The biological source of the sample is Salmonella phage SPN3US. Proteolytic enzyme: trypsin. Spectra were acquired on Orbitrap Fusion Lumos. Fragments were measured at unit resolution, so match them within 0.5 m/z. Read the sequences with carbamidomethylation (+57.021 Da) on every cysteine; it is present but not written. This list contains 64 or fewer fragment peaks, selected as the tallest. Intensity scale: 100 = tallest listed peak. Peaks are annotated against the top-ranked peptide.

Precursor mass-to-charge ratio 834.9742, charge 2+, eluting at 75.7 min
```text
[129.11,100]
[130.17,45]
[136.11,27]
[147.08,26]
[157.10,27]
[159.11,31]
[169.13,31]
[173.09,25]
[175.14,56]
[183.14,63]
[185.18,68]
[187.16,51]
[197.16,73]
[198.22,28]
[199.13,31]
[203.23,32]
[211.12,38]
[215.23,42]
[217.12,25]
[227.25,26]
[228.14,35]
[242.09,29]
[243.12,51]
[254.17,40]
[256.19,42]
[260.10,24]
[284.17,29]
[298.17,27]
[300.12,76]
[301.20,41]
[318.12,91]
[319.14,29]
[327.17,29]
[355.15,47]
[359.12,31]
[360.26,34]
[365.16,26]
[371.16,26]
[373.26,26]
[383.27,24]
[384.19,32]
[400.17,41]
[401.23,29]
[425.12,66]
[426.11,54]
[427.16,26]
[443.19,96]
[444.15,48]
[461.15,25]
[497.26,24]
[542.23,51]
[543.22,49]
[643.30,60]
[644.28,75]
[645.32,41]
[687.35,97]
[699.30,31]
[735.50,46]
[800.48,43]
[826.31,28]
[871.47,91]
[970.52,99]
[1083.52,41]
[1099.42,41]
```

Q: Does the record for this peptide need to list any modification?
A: None to report.

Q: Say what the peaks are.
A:
175.14  y1
687.35  y7
800.48  y8
871.47  y9
970.52  y10
1083.52  y11
542.23  y11²⁺
228.14  b2
400.17  b4
699.30  b6
157.10  y1-H2O
211.12  b2-NH3
383.27  b4-NH3
159.11  imm(W)

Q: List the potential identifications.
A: VKGDWLVALPAGLSSR
Confidence in the match: very strong
Competing matches: n/a